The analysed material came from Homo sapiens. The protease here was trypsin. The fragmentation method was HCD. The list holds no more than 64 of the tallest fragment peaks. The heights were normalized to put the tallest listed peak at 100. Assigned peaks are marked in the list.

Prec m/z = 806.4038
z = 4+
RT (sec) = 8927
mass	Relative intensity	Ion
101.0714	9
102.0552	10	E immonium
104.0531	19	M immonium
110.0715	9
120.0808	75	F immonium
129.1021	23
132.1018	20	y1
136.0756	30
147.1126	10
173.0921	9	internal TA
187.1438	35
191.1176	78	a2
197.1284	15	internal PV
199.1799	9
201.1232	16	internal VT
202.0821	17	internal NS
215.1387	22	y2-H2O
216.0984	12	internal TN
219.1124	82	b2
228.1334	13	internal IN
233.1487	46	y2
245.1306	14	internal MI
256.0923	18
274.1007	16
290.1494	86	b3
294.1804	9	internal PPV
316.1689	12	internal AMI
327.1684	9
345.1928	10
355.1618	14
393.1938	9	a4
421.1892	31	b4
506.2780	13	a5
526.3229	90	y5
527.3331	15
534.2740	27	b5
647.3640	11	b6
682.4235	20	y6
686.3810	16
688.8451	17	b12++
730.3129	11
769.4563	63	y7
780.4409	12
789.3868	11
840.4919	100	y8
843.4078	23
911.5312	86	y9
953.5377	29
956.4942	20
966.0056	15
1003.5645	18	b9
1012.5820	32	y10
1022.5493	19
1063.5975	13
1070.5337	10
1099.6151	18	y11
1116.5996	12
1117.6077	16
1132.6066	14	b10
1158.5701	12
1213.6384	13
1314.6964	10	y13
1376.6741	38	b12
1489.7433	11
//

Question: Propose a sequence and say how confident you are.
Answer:
#1 AFAMIIDKLEEDINSSMTNSTAASRPPVTL (99%)

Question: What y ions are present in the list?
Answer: y1, y2, y5, y6, y7, y8, y9, y10, y11 and y13.

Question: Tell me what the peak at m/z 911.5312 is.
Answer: The signal at m/z 911.5312 corresponds to y9, namely the last 9 residues (AASRPPVTL), charge 1+.